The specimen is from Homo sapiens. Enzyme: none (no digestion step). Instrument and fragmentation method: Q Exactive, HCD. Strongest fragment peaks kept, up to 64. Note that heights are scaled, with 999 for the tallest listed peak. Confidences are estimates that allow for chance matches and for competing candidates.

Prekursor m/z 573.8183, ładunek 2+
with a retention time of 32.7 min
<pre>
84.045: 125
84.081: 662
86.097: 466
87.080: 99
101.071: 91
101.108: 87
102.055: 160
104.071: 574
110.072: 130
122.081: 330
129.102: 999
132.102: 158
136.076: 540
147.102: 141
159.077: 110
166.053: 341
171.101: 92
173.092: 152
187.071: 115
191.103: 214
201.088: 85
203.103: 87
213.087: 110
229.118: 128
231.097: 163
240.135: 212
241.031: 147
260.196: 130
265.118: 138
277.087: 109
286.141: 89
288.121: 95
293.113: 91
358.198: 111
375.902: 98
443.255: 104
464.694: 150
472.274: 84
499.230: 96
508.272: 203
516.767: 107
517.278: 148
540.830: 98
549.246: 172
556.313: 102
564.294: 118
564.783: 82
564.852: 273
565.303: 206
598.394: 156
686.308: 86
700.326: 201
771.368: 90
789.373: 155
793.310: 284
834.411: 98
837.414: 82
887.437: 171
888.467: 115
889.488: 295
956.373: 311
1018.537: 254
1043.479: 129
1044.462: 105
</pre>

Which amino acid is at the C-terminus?
Residue: leucine or isoleucine (L/I).

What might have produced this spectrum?
KEFNRPDKL
ID confidence: firm

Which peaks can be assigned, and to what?
84.045: imm E-H2O
84.081: imm K-NH3
86.097: imm L/I
101.108: a1
102.055: imm E
132.102: y1
240.135: b2-H2O
260.196: y2
358.198: y3-NH3
472.274: y4
508.272: b8^2+
565.303: parent-NH3^2+
887.437: b7
889.488: y7
1018.537: y8